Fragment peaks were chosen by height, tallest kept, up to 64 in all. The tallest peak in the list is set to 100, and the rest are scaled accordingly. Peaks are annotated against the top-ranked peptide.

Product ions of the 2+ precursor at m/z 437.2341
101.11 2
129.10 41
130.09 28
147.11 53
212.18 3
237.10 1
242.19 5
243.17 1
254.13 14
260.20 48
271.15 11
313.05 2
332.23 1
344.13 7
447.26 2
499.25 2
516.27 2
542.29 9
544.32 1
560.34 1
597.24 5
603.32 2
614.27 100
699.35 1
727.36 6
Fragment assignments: {"147.11": "y1", "260.20": "y2", "603.32": "y5", "271.15": "b2", "499.25": "b4", "614.27": "b5", "727.36": "b6", "129.10": "y1-H2O", "130.09": "y1-NH3", "242.19": "y2-H2O", "243.17": "y2-NH3", "254.13": "b2-NH3", "597.24": "b5-NH3", "344.13": "internal PMD", "101.11": "Imm-K"}
ID: NRPMDIK
Confidence: 0.98
Alternatives: n/a
Elemental formula: C36H64N12O11S
Calculated mass: 872.4538 Da
Share of listed intensity explained: 93%
Backbone bonds with an ion: 4 of 6
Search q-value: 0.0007
Organism: Bacillus subtilis
Measured neutral mass: 872.454 Da
Order not fixed by the main ion series: N1-R2, P3-M4

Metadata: The material is from Bacillus subtilis subsp. subtilis str. 168. The proteins had been digested by trypsin. Which instrument? Q Exactive.